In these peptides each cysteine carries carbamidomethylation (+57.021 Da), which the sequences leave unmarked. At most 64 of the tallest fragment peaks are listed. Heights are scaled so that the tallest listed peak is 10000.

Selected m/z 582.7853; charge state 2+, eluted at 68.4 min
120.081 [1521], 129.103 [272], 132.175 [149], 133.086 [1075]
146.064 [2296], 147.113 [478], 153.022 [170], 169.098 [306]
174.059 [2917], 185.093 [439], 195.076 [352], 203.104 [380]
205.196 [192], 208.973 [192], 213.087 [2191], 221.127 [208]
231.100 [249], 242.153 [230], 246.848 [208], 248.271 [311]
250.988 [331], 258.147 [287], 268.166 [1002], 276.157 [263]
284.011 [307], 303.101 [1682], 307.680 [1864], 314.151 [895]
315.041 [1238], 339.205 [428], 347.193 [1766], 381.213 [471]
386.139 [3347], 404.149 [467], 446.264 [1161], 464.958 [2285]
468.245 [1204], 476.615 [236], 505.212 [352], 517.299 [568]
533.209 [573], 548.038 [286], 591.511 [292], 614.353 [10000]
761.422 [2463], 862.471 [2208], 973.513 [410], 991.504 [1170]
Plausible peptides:
1. (+42.01)-METFPAVAEK	almost certain, 99%
Mass error: +2.4 ppm
Cleavages seen: 9 of 9
Source protein: Telomerase-binding protein EST1A (SMG6, Q86US8)
Protein positions: 909-918
Species: Homo sapiens
Neutral mass: 1163.556 Da
Residues the ladder does not order: none
What each peak is:
- imm. F, 120.081
- y1-H2O, 129.103
- a1, 146.064
- y1, 147.113
- int. PA, 169.098
- b1, 174.059
- int. ET-CO, 203.104
- int. ET-H2O, 213.087
- int. ET, 231.100
- y2-H2O, 258.147
- int. PAV, 268.166
- y2, 276.157
- b2, 303.101
- y6^2+, 307.680
- int. PAVA, 339.205
- y3, 347.193
- y7^2+, 381.213
- b3-H2O, 386.139
- b3, 404.149
- y4, 446.264
- int. PAVAE, 468.245
- y5, 517.299
- b4-H2O, 533.209
- y6, 614.353
- y7, 761.422
- y8, 862.471
- y9, 991.504

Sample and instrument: Sample species: Homo sapiens. Method used for fragmentation: HCD.